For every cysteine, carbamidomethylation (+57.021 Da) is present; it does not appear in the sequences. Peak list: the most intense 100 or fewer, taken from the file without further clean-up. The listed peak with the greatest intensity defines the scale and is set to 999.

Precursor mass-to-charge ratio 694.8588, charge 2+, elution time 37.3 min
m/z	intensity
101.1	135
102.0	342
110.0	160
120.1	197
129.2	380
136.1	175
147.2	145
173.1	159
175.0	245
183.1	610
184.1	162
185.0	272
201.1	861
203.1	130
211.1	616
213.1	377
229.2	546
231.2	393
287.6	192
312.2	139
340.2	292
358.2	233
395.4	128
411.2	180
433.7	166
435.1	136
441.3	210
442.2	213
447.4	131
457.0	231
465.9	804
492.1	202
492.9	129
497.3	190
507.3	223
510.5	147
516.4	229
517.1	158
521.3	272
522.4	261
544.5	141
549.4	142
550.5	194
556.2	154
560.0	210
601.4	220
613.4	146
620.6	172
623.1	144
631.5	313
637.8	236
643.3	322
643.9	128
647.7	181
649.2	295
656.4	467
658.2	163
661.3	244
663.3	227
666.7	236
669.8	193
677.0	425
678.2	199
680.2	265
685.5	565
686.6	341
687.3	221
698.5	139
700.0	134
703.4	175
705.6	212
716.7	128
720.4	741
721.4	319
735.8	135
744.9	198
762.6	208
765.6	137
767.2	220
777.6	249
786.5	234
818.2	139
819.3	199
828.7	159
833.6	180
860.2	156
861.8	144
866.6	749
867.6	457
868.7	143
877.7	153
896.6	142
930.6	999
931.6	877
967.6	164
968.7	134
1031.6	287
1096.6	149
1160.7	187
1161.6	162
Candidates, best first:
1. EVETPIAQNM[+15.9949]LK (prob. 99%)
Mods: oxidation on M10 | Monoisotopic mass: 1387.7017 Da | Protein match: ClpB, putative (TGME49_275690, S8FDW1) | Precursor neutral mass: 1387.703 Da | Residues the ladder does not order: E1-V2, A7-Q8, N9-L11
Identified fragments: 102.0 a1 | 129.2 y1-H2O | 147.2 y1 | 201.1 a2 | 211.1 b2-H2O | 229.2 b2 | 340.2 b3-H2O | 358.2 b3 | 441.3 b4-H2O | 465.9 y8^2 | 516.4 y9^2 | 521.3 y4 | 556.2 b5 | 703.4 y6-NH3 | 720.4 y6 | 721.4 y6+i | 833.6 y7 | 930.6 y8 | 1031.6 y9 | 1160.7 y10 | 1161.6 y10+i

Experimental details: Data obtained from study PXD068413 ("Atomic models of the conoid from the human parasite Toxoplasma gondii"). The sample was taken from Toxoplasma gondii. Proteins were proteolysed with trypsin. Spectrometer: Orbitrap Eclipse. Fragment masses are of low resolution, good to about 0.5 m/z.